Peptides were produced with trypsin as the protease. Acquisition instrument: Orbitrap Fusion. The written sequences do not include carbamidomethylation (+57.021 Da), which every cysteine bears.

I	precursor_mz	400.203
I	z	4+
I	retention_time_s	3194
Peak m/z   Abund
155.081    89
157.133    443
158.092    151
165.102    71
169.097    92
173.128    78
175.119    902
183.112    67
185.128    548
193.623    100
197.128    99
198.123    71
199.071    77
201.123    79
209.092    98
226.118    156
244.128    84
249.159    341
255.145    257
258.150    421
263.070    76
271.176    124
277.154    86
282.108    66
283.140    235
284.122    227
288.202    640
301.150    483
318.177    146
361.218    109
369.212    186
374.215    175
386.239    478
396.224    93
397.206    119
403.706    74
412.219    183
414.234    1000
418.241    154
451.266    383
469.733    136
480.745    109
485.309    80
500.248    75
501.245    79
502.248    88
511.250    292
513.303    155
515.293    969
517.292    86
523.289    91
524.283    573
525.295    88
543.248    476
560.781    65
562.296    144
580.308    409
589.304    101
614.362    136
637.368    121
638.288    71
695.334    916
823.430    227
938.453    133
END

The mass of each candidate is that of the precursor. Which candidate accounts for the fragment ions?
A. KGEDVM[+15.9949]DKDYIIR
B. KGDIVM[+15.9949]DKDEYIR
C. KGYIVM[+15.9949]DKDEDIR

Candidate B. How many b and y ions does each candidate match? 2 for A, 13 for B and 2 for C.

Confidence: confident, 99%
Peak annotations: y1 175.119, y2 288.202, y3 451.266, y4 580.308, y5 695.334, y6 823.430, y6(2+) 412.219, y7 938.453, y7(2+) 469.733, y8(2+) 543.248, b3 301.150, b4 414.234, b5 513.303, y1-NH3 158.092, y2-NH3 271.176, y4-H2O 562.296, y6-NH3(2+) 403.706, y8-CH4SO(2+) 511.250, b2-NH3 169.097, b3-H2O 283.140, b3-NH3 284.122, b4-H2O 396.224, b4-NH3 397.206, a4 386.239, a5 485.309, int DK 244.128, int YI-CO 249.159, int M[+15.9949]D 263.070, int YI 277.154
Likely interfering peptide: AIVPGVSR (2+, m/z 399.75): b2 185.128, y3 361.218, y4 418.241, y5 515.293, y6 614.362